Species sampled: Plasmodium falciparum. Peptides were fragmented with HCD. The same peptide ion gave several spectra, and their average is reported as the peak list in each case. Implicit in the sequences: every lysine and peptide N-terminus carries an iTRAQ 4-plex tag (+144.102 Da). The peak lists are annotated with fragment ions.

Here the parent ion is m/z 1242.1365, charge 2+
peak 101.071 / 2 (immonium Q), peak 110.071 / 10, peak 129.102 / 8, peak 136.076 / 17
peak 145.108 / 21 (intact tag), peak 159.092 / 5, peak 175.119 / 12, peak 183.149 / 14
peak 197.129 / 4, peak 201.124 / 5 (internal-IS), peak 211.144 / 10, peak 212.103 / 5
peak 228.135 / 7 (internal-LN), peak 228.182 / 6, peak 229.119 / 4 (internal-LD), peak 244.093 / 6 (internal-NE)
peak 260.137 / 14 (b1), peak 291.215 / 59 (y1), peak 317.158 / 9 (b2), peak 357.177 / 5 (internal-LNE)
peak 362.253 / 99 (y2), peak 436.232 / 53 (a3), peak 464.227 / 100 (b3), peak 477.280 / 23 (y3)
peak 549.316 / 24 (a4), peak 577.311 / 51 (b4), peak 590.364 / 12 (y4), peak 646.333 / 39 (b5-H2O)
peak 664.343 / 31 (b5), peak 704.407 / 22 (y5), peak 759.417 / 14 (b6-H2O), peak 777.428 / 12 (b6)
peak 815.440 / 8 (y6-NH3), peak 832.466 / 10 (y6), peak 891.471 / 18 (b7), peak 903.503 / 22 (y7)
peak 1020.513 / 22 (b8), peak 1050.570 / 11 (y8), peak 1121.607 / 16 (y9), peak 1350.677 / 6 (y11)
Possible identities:
- DGFISLNELNDAFAQNLDAK [near certain]
PTMs: only the fixed ones | Molecular formula: C104[13C]6H171N27[15N]2O36 | Monoisotopic mass: 2482.2584 Da | Matched intensity: 89% | Backbone bonds with an ion: 18 of 19 | Protein: Endoplasmic reticulum-resident calcium binding protein (ERC, Q8IIR7)